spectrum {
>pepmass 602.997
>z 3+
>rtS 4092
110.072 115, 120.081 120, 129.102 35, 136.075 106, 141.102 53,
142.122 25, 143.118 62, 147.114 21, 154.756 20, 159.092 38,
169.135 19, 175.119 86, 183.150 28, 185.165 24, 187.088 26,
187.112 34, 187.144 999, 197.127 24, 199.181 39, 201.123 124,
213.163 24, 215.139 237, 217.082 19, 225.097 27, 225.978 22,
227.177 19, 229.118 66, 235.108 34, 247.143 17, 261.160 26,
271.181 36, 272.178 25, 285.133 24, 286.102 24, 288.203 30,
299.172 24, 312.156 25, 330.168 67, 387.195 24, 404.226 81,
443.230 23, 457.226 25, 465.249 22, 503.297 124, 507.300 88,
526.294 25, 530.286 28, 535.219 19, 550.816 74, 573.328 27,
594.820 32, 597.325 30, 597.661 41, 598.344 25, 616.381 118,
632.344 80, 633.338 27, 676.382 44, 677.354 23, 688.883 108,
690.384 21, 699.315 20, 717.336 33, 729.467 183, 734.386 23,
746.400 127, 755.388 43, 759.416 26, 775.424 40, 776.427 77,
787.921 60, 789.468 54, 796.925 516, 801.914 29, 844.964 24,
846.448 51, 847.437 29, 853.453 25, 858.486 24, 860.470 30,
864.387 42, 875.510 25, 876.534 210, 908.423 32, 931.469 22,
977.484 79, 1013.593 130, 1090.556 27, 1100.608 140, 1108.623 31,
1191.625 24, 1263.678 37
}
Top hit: TLTDLYSHFLLVQTR
Estimated probability: 99%
Molecular formula: C83H131N21O24
Intensity explained: 73%
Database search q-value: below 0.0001
Measured neutral mass: 1805.969 Da
Order not shown by the fragments: Q13-T14
Fragment assignments:
175.12	y1
404.23	y3
503.30	y4
616.38	y5
729.47	y6
876.53	y7
1013.59	y8
507.30	y8++
1100.61	y9
550.82	y9++
1263.68	y10
632.34	y10++
688.88	y11++
746.40	y12++
796.93	y13++
853.45	y14++
215.14	b2
931.47	b8
1191.63	b10
387.20	y3-NH3
787.92	y13-H2O++
844.96	y14-NH3++
197.13	b2-H2O
526.29	b5-H2O
457.23	b8-H2O++
187.14	a2
597.33	prec-NH3+++
199.18	internal LL-CO
201.12	internal DL-CO
217.08	internal TD
225.10	internal SH
227.18	internal LL
229.12	internal DL
261.16	internal FL
285.13	internal HF
312.16	internal LTD-H2O
330.17	internal LTD
110.07	imm(H)
120.08	imm(F)
136.08	imm(Y)
597.66	prec-NH3+++ isotope

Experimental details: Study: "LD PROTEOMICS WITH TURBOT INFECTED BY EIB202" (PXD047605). This one is from Scophthalmus maximus. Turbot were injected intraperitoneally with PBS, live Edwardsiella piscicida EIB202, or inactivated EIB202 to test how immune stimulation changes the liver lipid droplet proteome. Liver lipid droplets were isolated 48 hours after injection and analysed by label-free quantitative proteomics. Sample conditions: material: liver lipid droplets; time: 48 hours post-injection; treatment: PBS injection (control). Proteins were digested with trypsin. Peptides were fragmented with HCD and the spectra were recorded on Q Exactive HF.